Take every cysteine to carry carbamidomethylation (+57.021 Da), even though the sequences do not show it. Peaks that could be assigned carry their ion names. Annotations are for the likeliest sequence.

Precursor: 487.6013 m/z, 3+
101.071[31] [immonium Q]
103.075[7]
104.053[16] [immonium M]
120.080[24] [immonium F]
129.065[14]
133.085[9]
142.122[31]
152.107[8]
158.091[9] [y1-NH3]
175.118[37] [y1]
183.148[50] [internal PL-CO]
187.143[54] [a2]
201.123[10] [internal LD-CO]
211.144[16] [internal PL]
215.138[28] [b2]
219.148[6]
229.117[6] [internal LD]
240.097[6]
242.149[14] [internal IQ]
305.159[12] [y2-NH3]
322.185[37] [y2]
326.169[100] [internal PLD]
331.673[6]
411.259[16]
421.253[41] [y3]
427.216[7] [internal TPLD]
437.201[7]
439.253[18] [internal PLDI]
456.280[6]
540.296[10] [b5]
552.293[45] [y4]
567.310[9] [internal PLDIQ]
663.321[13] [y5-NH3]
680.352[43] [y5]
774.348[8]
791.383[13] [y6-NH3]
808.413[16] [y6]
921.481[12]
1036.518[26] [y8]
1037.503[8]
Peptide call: ITPLDIQQMVFR [0.99]
Modified residues: none
Formula: C66H109N17O18S
Error: -2.5 ppm
Explained intensity: 83%
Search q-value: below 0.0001
Organism: Nitrospira moscoviensis
Observed mass: 1459.782 Da

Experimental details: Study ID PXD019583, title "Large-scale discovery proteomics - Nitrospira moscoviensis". Sample origin: Nitrospira moscoviensis. Experimental condition: run type: fraction series; strain: M-1; genome: NZ_CP011801.1; material: cells; medium: NOB mineral salts medium with nitrite; setting: membrane bioreactor, steady state; extract: soluble protein fraction, high pH reversed-phase fractionated; fraction: high pH fraction 8. Digestion enzyme: trypsin. The peptides were measured on Q Exactive.